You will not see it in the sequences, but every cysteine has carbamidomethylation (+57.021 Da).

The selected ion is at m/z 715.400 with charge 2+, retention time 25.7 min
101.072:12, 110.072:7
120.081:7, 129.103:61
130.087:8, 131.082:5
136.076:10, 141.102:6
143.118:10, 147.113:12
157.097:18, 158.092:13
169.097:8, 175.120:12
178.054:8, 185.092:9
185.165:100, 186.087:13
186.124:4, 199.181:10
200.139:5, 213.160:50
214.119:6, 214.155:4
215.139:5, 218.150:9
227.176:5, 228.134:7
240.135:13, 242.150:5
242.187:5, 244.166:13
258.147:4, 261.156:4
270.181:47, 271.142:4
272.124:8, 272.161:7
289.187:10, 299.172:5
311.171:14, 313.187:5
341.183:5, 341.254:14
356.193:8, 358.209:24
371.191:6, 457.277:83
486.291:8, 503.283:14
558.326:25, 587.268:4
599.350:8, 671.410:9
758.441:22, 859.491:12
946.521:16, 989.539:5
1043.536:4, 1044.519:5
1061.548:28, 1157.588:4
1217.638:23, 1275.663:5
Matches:
1) LVGVDSTSLTPAAAK [high]
Modifications: none; Monoisotopic mass: 1428.7824 Da; Explained intensity: 70%; Protein match: ABC transporter substrate-binding protein (A1356_06770, A0AA91DEP5); Protein positions: 56-70; Neutral mass: 1428.785 Da; Order not shown by the fragments: L1-V2, P11-A12
Fragment annotation: 129.103 [y1-H2O], 130.087 [y1-NH3], 141.102 [int PA-CO], 147.113 [y1], 157.097 [int VG], 169.097 [int PA], 185.165 [a2], 200.139 [y2-H2O], 213.160 [b2], 214.119 [int AAA], 215.139 [int LT], 218.150 [y2], 240.135 [int PAA], 242.187 [a3], 270.181 [b3], 272.124 [int GVD], 272.161 [y3-NH3], 289.187 [y3], 311.171 [int PAAA], 341.183 [int TPAA], 371.191 [int VGVD], 457.277 [y5], 558.326 [y6], 671.410 [y7], 758.441 [y8], 859.491 [y9], 946.521 [y10], 1043.536 [y11-H2O], 1044.519 [y11-NH3], 1061.548 [y11], 1217.638 [y13]

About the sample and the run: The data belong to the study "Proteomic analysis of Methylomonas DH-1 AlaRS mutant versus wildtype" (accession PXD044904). The specimen is from Methylomonas sp. Sample details: strain: DH-1; material: cells; medium: nitrate mineral salts medium with 20% methane. Cleaved with trypsin. MS instrument: Q Exactive Plus | fragmentation: HCD.